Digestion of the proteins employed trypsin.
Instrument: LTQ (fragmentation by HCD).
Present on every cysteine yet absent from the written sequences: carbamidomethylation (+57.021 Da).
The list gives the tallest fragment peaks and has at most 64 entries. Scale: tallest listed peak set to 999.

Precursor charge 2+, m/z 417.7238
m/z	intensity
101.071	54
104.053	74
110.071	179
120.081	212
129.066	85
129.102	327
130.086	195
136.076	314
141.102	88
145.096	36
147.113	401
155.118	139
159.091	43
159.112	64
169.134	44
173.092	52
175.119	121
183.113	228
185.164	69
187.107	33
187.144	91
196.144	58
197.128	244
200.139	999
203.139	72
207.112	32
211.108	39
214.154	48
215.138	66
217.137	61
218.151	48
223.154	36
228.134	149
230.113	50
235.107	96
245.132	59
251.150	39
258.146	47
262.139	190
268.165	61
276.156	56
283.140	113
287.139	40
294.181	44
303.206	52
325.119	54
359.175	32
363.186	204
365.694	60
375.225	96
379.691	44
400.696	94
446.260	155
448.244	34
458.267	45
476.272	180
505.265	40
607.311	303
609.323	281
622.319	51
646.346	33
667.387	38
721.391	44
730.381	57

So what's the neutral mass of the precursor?
M = (m/z − 1.00728) × 2 = 833.433 Da.

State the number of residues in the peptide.
7 residues.

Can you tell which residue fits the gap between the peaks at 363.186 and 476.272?
The separation is 113.086, consistent with leucine or isoleucine (L/I) at residue mass 113.084.

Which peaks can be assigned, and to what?
200.139 is a2, 147.113 is y1, 129.102 is y1-H2O, 607.311 is y5, 363.186 is y3, 130.086 is y1-NH3, 476.272 is y4, 228.134 is b2, 104.053 is immonium M, 276.156 is y2, 258.146 is y2-H2O, 211.108 is b2-NH3, 359.175 is b3

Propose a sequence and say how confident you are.
NLMLSEK [0.99]